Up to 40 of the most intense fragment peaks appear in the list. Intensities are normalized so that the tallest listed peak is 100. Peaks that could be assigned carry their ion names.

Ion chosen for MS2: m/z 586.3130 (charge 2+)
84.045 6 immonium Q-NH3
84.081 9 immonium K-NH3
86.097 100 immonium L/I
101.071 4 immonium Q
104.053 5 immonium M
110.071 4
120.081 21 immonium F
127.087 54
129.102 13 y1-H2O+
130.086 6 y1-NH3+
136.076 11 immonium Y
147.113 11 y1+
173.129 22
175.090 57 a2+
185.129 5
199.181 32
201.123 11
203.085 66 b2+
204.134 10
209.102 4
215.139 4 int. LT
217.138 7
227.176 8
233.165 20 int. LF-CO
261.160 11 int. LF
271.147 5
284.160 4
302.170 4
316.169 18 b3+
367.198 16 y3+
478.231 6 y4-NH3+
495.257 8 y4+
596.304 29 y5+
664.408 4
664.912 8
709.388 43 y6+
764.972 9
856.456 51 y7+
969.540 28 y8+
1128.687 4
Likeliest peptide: AMLFLTQGYK (prob. 99%)
Mass error: +0.6 ppm
Cleavages seen: 7 of 9
Order taken from the database: A1-M2, G8-Y9

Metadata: The sample was prepared from Maribacter sp. MAR_2009_72. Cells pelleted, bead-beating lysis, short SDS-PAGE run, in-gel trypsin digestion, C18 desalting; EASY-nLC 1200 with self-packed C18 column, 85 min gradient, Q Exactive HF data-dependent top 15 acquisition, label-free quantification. The sample: strain: MAR_2009_72 (DSM 29384); material: cells; medium: HaHa_100V with 0.3 g/L casamino acids; treatment: galactose; dose: 2 g/L; time: harvest at OD600 0.25. The enzyme used for digestion was trypsin. The instrument was Q Exactive HF, and the fragmentation method was HCD.